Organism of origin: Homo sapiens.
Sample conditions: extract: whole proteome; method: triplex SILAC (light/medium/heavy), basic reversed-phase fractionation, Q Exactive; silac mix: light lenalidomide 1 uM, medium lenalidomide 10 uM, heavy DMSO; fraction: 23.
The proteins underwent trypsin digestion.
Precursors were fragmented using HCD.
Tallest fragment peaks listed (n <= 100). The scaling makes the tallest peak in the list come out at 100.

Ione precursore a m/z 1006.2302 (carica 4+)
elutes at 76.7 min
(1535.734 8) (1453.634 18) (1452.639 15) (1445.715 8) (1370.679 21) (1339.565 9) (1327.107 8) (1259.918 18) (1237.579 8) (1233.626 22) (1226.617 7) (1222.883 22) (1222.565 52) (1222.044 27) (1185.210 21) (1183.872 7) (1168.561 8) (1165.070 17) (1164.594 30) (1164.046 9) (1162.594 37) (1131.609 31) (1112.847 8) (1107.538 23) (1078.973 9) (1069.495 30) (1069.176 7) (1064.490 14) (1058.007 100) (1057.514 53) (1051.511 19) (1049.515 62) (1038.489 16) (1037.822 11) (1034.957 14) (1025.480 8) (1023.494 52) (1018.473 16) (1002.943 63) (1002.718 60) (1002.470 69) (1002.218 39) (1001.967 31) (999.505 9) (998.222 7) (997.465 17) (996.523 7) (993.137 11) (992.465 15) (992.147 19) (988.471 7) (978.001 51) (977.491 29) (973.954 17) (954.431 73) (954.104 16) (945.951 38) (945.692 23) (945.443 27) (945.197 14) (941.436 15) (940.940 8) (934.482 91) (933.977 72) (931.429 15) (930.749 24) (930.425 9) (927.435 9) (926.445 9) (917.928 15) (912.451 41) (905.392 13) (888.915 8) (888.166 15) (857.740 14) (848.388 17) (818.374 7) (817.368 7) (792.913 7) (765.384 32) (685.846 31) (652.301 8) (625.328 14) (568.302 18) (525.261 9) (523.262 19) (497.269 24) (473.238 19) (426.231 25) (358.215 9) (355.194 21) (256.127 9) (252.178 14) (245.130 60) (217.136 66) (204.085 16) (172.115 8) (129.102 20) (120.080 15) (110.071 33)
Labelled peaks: 523.262 = y5; 652.301 = y6; 765.384 = y7; 912.451 = y8; 1049.515 = y9; 525.261 = y9²⁺; 1162.594 = y10; 1233.626 = y11; 1370.679 = y12; 685.846 = y12²⁺; 792.913 = y14²⁺; 933.977 = y18²⁺; 977.491 = y19²⁺; 1057.514 = y20²⁺; 1023.494 = y28³⁺; 1069.176 = y29³⁺; 1259.918 = y34³⁺; 945.197 = y34⁴⁺; 245.130 = b2; 358.215 = b3; 473.238 = b4; 817.368 = b7; 954.431 = b8; 1339.565 = b11; 1452.639 = b12; 848.388 = b14²⁺; 1034.957 = b17²⁺; 930.425 = b25³⁺; 954.104 = b26³⁺; 217.136 = a2; 1001.967 = precursor-NH3⁴⁺; 497.269 = int(PGGATI); 110.071 = Imm-H; 120.080 = Imm-F; 818.374 = b7 13C; 934.482 = y18²⁺ 13C; 945.443 = y34⁴⁺ 13C; 945.692 = y34⁴⁺ 13C2; 945.951 = y34⁴⁺ 13C3; 978.001 = y19²⁺ 13C; 1002.218 = precursor-NH3⁴⁺ 13C; 1002.470 = precursor-NH3⁴⁺ 13C2; 1002.718 = precursor-NH3⁴⁺ 13C3; 1058.007 = y20²⁺ 13C; 1453.634 = b12 13C
Call: MLLDSEQHPC[+57.0215]QLKDNVC[+57.0215]SPGGATIHALHFLESGGFR - 99%
Monoisotopic mass: 4020.9033 Da; Explained intensity: 63%; Bonds covered: 20 of 35; Protein: Pyrroline-5-carboxylate reductase 2 (PYCR2, Q96C36); Organism: Homo sapiens